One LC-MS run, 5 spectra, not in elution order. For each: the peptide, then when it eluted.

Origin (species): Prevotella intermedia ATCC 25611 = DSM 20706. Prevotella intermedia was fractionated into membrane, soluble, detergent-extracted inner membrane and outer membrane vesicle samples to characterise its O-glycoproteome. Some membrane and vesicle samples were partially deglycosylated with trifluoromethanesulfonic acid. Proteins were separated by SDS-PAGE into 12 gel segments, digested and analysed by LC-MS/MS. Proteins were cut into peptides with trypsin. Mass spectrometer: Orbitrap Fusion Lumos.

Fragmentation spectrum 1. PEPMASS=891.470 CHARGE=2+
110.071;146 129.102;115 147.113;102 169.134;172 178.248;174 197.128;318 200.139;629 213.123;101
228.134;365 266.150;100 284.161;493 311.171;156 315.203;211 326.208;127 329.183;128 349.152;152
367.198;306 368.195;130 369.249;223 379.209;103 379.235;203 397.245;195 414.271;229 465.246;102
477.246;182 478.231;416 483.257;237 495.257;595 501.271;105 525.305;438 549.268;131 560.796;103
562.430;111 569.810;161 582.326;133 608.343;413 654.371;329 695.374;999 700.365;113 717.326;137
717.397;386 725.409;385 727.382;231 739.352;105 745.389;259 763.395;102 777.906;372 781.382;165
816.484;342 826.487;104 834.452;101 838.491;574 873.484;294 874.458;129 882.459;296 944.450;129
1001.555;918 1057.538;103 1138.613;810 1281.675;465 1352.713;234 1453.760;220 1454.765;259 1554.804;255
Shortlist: {"NITTAE(me)HYLAGIHATR": "90%"}
Peak identities: immonium H 110.071, a2 200.139, b2 228.134, b3-H2O 311.171, b3 329.183, int AGIH 379.209, b5-H2O 483.257, b5 501.271, y10++ 569.810, y6 654.371, y7 725.409, y13++ 727.382, y14++ 777.906, b7 781.382, y15++ 834.452, y8 838.491, precursor-H2O++ 882.459, b8 944.450, y9 1001.555, b9 1057.538, y10 1138.613, y11 1281.675, y12 1352.713, y13 1453.760, y13 M+1 1454.765, y14 1554.804
Eluted at 33.0 min

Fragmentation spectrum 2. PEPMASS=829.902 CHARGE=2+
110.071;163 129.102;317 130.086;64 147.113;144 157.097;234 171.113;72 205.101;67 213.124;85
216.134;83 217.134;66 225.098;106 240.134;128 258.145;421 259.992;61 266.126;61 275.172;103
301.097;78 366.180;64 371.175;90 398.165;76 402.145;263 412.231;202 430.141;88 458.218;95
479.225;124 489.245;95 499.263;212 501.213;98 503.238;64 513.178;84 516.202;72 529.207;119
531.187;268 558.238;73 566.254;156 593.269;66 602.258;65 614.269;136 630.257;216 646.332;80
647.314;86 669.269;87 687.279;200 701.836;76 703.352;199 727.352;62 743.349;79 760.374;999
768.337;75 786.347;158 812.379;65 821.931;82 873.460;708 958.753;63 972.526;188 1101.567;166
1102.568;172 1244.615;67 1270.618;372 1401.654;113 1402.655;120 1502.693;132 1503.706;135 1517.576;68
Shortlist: {"GVTM(ox)H(ox)EVIGGFSHQK": "90%"}
Peak identities: immonium H 110.071, a2 129.102, y1-NH3 130.086, y1 147.113, b2 157.097, int IG 171.113, int SH 225.098, b3-H2O 240.134, b3 258.145, int HQ 266.126, y2 275.172, int M(ox)H(ox) 301.097, int TM(ox)H(ox) 402.145, y3 412.231, int M(ox)H(ox)E 430.141, y4 499.263, int VTM(ox)H(ox) 501.213, int M(ox)H(ox)EV 529.207, int TM(ox)H(ox)E 531.187, b5 558.238, y5 646.332, b6-H2O 669.269, b6 687.279, y6 703.352, y7-NH3 743.349, y7 760.374, b7-H2O 768.337, b7 786.347, y8 873.460, y9 972.526, y10 1101.567, y10 M+1 1102.568, y12 1401.654, y12 M+1 1402.655, y13 1502.693, y13 M+1 1503.706
Eluted at 36.3 min

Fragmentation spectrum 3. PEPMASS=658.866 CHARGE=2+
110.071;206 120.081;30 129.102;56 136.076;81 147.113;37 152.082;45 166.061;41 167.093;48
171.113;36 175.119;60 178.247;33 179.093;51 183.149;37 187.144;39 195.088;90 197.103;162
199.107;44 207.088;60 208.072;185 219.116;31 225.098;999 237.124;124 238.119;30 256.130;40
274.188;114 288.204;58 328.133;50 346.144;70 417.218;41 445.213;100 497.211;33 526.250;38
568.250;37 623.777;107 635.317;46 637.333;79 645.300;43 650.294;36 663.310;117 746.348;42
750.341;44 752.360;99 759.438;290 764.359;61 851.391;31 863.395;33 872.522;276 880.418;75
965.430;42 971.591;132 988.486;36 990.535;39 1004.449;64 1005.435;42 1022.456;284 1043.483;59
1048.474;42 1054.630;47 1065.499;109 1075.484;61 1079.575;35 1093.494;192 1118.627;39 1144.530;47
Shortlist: {"PTM(ox)VIGATLEIR": "99%"}
Peak identities: a2 171.113, y1 175.119, b2 199.107, y2 288.204, b3-H2O 328.133, b3 346.144, a4 417.218, b4 445.213, y7 759.438, y8 872.522, y9 971.591, y10-CH4SO 1054.630, y10 1118.627
Eluted at 37.4 min

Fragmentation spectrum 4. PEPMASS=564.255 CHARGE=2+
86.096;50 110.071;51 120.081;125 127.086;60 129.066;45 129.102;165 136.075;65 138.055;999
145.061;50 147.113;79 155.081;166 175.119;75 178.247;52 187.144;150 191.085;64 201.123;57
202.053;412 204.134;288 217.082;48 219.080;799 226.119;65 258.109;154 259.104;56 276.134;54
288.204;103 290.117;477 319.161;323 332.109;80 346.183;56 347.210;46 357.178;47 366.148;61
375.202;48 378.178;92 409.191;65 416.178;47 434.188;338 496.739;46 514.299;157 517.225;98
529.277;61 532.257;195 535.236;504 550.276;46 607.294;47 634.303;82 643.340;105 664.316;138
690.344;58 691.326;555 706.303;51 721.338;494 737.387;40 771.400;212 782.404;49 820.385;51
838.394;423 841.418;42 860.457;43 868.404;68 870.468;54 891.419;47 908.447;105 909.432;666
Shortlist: {"AM(ox)AFGVTN(deam)DGK": "99%"}
Peak identities: immonium F 120.081, y1-H2O 129.102, y1 147.113, b2-CH4SO 155.081, a2 191.085, int VT 201.123, y2 204.134, int TN(deam) 217.082, b2 219.080, b3-CH4SO 226.119, int AFG 276.134, b3 290.117, y3 319.161, int TN(deam)D 332.109, int M(ox)AF 366.148, int AFGV 375.202, y4-H2O 416.178, y4 434.188, y5-H2O 517.225, b6-CH4SO 529.277, precursor-CH4SO++ 532.257, y5 535.236, y6 634.303, y7 691.326, y8-H2O 820.385, y8 838.394, y9-H2O 891.419, y9 909.432
Eluted at 25.5 min

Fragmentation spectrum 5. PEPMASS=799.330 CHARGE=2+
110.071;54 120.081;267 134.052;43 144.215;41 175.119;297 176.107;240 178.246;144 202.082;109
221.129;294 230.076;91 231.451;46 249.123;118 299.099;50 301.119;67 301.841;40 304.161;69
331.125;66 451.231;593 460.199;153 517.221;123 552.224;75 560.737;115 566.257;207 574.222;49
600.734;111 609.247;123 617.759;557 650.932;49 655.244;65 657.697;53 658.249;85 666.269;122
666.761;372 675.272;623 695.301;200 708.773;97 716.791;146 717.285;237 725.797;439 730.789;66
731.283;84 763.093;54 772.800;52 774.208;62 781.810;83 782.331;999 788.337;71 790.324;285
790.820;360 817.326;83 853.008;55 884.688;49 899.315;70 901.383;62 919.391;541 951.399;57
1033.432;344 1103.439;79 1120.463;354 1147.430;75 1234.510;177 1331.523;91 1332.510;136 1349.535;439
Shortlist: {"FTN(deam)NSNHSEDFER": "99%"}
Peak identities: immonium H 110.071, immonium F 120.081, y1 175.119, int NS 202.082, a2 221.129, int N(deam)N 230.076, b2 249.123, y2 304.161, int TN(deam)N 331.125, y3 451.231, y7++ 460.199, y8++ 517.221, y9-NH3++ 552.224, y9++ 560.737, y4 566.257, b10++ 574.222, y10-NH3++ 609.247, y10++ 617.759, y11-H2O++ 666.269, y11-NH3++ 666.761, y11++ 675.272, y5 695.301, y12-H2O++ 716.791, y12-NH3++ 717.285, y12++ 725.797, y6 782.331, precursor-H2O++ 790.324, precursor-NH3++ 790.820, y7-H2O 901.383, y7 919.391, y8 1033.432, y9-NH3 1103.439, y9 1120.463, b10 1147.430, y10 1234.510, y11-H2O 1331.523, y11-NH3 1332.510, y11 1349.535
Eluted at 22.1 min